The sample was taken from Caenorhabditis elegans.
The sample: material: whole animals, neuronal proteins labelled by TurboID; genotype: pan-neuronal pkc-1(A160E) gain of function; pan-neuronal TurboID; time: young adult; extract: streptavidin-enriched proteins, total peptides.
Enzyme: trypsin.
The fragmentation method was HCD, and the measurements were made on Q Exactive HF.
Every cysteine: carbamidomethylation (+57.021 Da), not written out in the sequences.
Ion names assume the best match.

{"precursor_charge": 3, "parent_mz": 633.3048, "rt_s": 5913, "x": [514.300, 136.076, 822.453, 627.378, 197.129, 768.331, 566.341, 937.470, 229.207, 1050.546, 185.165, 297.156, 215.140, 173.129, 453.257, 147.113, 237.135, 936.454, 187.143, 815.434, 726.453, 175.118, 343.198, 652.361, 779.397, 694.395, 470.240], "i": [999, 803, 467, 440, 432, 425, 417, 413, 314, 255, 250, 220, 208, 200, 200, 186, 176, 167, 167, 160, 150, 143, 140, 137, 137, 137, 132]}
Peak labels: imm. Y (136.076); b7 (768.331); y1 (147.113); b2 (237.135); y6 (815.434); internal QLT (343.198); y5 (652.361)
Proposed peptide: VHVMDGEVDTYYQLTK
ID confidence: 0.90
Modified residues: none | Calculated monoisotopic mass: 1896.8928 Da | Error: -0.1 ppm | Intensity explained: 26% | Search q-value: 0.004 | Taxon: Caenorhabditis elegans
Looks chimeric with: RQPALQQFTTVLPAQAK, charge 3, m/z 633.03; its peaks: b4 (453.257); y5 (514.300); b5 (566.341); y6 (627.378); b6 (694.395); y7 (726.453); b7 (822.453)